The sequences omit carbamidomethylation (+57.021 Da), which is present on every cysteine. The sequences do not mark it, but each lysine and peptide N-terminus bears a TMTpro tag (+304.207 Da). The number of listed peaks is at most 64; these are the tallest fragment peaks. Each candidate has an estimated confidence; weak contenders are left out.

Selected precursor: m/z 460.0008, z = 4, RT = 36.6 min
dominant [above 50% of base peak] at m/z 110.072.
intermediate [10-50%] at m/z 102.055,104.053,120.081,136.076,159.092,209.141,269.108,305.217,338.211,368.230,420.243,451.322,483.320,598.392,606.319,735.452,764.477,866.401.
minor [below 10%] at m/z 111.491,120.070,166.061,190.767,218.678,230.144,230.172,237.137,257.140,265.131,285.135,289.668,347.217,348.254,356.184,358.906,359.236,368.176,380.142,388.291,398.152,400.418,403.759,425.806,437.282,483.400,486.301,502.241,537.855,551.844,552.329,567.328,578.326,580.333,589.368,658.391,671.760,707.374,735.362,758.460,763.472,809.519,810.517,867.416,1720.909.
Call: DWEMHVHFK, confident, 99%
Precursor error: +5.6 ppm
Protein: Vesicular integral-membrane protein VIP36 (Lman2, Q9DBH5)
Location: 113-121
Measured neutral mass: 1835.974 Da
Residues the ladder does not order: none
Fragment matches:
Imm-H: 110.072
b1: 420.243
Imm-W: 159.092
Imm-F: 120.081
y1: 451.322
y2: 598.392
Imm-E: 102.055
b2: 606.319
b4: 866.401
cleaved tag: 305.217
y3: 735.452
internal MH: 269.108
Imm-M: 104.053
internal HV-CO: 209.141
y3^2: 368.230
b3: 735.362
internal HV: 237.137
a2: 578.326
internal EMH: 398.152
internal MHV: 368.176
b5^2: 502.241
internal EMH-H2O: 380.142
internal HF: 285.135
internal HF-CO: 257.140
a3: 707.374

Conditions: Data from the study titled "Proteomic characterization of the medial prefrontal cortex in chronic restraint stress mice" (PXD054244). This sample is of Mus musculus origin. Sample details: material: medial prefrontal cortex. Enzyme: trypsin. MS instrument: Orbitrap Fusion Lumos.